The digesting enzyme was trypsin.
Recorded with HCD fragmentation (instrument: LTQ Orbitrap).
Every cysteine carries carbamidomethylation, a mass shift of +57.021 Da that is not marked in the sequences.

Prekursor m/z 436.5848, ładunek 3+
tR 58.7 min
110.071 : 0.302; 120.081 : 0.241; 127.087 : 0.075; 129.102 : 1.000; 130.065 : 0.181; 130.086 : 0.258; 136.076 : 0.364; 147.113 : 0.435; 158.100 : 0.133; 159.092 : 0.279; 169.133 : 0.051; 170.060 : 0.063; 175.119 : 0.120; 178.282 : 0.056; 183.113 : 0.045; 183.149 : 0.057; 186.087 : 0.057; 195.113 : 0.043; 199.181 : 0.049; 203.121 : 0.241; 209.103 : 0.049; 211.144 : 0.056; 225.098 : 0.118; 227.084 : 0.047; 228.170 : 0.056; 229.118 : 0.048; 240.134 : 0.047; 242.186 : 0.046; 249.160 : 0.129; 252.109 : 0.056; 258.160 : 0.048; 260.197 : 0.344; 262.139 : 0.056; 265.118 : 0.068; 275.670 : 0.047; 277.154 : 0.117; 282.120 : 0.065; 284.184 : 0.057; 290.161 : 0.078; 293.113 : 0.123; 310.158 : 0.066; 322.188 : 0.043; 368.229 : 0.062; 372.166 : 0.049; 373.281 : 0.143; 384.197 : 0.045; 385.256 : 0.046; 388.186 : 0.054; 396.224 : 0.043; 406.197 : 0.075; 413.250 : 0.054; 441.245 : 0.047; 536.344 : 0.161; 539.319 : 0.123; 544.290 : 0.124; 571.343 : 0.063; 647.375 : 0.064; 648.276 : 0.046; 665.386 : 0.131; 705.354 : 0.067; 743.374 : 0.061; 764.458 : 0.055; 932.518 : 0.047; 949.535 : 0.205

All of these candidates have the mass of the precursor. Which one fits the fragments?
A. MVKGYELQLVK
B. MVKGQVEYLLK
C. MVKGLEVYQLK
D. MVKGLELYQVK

B
The b and y ion matches total 3 for A, 9 for B, 4 for C and 3 for D.

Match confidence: firm, 99%
Fragment assignments:
| m/z | ion |
|---|---|
| 129.102 | y1-H2O |
| 130.086 | y1-NH3 |
| 136.076 | immonium Y |
| 147.113 | y1 |
| 203.121 | a2 |
| 242.186 | y2-H2O |
| 260.197 | y2 |
| 373.281 | y3 |
| 388.186 | int EYL-H2O |
| 406.197 | int EYL |
| 413.250 | int VKGQ |
| 536.344 | y4 |
| 539.319 | y9 2+ |
| 544.290 | b5 |
| 647.375 | y5-H2O |
| 665.386 | y5 |
| 764.458 | y6 |
| 949.535 | y8 |